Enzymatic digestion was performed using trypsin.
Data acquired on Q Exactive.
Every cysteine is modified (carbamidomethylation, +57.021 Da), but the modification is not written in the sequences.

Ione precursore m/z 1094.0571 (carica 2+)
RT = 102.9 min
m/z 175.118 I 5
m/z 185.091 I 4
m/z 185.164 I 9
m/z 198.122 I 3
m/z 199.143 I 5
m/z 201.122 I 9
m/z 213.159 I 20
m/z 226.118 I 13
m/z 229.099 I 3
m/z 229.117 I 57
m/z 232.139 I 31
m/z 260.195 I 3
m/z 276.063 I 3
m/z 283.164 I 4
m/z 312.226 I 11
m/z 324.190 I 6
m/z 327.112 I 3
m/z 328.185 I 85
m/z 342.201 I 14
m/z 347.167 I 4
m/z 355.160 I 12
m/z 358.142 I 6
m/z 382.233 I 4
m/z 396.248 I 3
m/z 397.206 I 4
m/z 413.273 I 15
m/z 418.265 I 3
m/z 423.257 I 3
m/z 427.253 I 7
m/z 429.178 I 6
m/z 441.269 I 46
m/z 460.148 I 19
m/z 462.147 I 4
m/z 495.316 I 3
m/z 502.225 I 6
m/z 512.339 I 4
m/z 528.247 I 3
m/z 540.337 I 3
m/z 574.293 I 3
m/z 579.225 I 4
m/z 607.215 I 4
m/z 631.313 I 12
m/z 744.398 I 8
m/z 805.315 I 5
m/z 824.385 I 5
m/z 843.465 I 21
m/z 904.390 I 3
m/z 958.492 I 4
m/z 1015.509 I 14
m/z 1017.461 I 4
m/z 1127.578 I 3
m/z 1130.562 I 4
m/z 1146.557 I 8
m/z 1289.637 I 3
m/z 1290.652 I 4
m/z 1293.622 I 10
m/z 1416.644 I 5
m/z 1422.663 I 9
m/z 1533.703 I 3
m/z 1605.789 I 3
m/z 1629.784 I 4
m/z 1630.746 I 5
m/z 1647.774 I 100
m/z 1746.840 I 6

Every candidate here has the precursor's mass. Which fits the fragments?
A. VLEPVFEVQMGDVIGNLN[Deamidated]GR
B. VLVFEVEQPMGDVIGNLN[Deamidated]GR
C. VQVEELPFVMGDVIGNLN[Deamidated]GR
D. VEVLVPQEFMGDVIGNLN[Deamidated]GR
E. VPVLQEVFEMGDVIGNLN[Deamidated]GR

D. Ion matches (b and y): 12 for A, 12 for B, 10 for C, 19 for D and 11 for E.

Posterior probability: 98%
Peaks accounted for: {"y1": 175.118, "VL-CO internal": 185.164, "PQ-CO internal": 198.122, "a2": 201.122, "VL internal": 213.159, "PQ internal": 226.118, "b2": 229.117, "y2": 232.139, "VLV internal": 312.226, "EVL-H2O internal": 324.190, "b3": 328.185, "EVL internal": 342.201, "y3": 347.167, "PQE internal": 355.160, "a4": 413.273, "b4-H2O": 423.257, "b4": 441.269, "PQEF internal": 502.225, "a5": 512.339, "b5": 540.337, "y5": 574.293, "y6": 631.313, "y7": 744.398, "y15^2": 824.385, "y8": 843.465, "y9": 958.492, "y10": 1015.509, "y11": 1146.557, "y12": 1293.622, "y13": 1422.663, "y14-NH3": 1533.703, "y15-NH3": 1630.746, "y15": 1647.774, "y16": 1746.840}